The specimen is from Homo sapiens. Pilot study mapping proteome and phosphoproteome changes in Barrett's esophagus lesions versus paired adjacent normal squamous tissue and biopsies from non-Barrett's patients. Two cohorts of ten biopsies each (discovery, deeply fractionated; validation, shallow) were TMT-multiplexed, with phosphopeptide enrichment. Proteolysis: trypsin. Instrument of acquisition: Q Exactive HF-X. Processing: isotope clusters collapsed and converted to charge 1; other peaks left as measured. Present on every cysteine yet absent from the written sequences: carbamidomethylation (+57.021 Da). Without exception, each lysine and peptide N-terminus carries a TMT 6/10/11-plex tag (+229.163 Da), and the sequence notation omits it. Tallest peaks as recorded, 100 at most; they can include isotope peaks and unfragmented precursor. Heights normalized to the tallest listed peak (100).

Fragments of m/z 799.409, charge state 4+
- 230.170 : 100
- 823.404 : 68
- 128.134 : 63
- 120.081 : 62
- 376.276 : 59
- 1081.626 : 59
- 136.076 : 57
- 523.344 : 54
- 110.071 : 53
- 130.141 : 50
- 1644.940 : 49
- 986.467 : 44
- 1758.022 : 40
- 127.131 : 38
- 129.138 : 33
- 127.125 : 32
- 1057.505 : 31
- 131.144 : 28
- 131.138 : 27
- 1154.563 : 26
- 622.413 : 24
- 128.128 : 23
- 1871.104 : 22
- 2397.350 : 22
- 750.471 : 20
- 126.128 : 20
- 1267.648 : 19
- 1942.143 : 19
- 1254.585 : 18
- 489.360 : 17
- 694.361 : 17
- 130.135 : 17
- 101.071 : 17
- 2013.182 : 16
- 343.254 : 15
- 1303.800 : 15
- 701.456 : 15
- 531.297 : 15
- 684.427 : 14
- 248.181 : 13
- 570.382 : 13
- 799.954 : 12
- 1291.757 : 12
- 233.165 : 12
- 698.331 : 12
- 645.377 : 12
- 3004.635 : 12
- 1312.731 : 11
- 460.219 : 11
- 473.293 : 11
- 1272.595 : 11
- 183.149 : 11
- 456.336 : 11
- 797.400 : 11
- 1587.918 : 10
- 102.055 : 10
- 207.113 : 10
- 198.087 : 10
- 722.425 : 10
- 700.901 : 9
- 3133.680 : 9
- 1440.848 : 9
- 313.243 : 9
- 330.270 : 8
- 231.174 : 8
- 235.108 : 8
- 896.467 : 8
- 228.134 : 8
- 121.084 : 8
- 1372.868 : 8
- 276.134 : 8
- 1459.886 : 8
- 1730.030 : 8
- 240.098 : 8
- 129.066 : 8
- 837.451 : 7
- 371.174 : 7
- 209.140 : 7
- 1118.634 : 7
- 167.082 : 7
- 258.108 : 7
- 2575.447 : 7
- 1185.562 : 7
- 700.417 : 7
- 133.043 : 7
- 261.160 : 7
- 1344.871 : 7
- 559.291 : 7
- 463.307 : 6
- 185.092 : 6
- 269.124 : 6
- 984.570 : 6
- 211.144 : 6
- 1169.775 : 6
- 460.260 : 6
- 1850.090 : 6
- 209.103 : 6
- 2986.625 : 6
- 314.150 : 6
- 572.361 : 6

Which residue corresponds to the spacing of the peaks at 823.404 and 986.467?
The observed gap, 163.063, agrees with the residue mass of tyrosine (Y), 163.063.

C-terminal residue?
Lysine, symbol K.

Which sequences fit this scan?
TEAYEYAQSLGAETCPLPSFQVFK, probability 0.99

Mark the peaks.
230.17  whole tag
823.40  b5
128.13  reporter ion
120.08  Imm-F
376.28  y1
1081.63  y7
136.08  Imm-Y
523.34  y2
130.14  reporter ion
986.47  b6
127.13  reporter ion
129.14  reporter ion
127.13  reporter ion
1057.51  b7
131.14  reporter ion
131.14  reporter ion
622.41  y3
128.13  reporter ion
750.47  y4
126.13  reporter ion
1254.59  b9-H2O
694.36  b4
130.14  reporter ion
101.07  Imm-Q
531.30  b3
1291.76  y9
460.22  PSFQ internal
1272.60  b9
102.06  Imm-E
231.17  whole tag+i
896.47  y14-H2O²⁺
121.08  Imm-F+i
240.10  GAE-H2O internal
371.17  CPL internal
258.11  GAE internal
1185.56  b8
133.04  Imm-C(cam)
559.29  PSFQV internal
984.57  y6
460.26  b2